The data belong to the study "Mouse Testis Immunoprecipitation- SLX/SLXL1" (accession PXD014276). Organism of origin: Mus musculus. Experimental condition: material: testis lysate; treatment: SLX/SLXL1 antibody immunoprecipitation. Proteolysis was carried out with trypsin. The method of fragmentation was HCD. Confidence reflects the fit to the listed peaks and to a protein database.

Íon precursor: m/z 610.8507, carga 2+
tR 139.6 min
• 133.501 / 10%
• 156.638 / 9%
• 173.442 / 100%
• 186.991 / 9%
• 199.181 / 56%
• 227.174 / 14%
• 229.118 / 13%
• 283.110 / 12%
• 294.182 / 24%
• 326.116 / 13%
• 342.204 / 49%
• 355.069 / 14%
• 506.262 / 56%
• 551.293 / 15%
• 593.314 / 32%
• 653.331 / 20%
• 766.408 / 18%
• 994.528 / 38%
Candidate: LIDILFPDFK
Probability correct: 99%
Mass error: +1.3 ppm
Explained intensity: 57%
Bonds covered: 6 of 9
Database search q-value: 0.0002
Protein's organism: Mus musculus
Precursor neutral mass: 1219.687 Da
Stretches of unproven order: P7-D8, F9-K10
Identified fragments: 294.182 = y2; 506.262 = y4; 653.331 = y5; 766.408 = y6; 994.528 = y8; 227.174 = b2; 342.204 = b3; 199.181 = a2; 229.118 = int. ID